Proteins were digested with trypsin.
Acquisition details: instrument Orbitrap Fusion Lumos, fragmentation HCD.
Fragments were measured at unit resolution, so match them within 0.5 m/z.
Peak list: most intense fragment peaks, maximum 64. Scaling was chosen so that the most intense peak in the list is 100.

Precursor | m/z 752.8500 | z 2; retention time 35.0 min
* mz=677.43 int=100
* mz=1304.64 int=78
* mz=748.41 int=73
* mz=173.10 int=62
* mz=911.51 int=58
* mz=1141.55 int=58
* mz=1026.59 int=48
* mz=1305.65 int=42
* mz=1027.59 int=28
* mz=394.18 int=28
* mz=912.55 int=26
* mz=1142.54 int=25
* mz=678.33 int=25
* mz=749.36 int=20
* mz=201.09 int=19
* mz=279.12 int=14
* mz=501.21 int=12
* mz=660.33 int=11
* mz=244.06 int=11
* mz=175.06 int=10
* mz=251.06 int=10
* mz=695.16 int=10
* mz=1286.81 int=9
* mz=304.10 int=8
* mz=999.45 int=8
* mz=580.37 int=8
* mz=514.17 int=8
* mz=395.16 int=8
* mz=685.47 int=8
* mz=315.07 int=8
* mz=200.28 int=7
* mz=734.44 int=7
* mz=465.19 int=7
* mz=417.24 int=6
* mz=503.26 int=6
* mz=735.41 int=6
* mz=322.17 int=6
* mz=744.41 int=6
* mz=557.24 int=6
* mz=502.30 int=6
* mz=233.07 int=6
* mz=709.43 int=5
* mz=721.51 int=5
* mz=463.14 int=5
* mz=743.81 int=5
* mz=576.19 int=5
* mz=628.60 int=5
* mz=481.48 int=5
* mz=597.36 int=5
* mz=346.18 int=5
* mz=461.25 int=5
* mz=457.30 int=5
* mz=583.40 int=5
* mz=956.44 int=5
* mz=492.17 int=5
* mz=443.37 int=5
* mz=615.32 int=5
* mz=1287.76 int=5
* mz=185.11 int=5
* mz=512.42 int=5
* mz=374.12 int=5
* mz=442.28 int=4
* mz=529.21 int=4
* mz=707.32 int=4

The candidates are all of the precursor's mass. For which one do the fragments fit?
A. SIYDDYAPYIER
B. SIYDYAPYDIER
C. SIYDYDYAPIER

Candidate A. Matched b and y ions stand at 13 for A, 10 for B and 10 for C.

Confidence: confident, 99%
Peak annotations:
ion	m/z
y1	175.06
y2	304.10
y3	417.24
y4	580.37
y5	677.43
y6	748.41
y7	911.51
y8	1026.59
y9	1141.55
y10	1304.64
y11(2+)	709.43
b2	201.09
y5-NH3	660.33
b3-H2O	346.18
b4-H2O	461.25
b5-H2O	576.19
a2	173.10
y5 isotope	678.33
y6 isotope	749.36
y7 isotope	912.55
y8 isotope	1027.59
y9 isotope	1142.54
y10 isotope	1305.65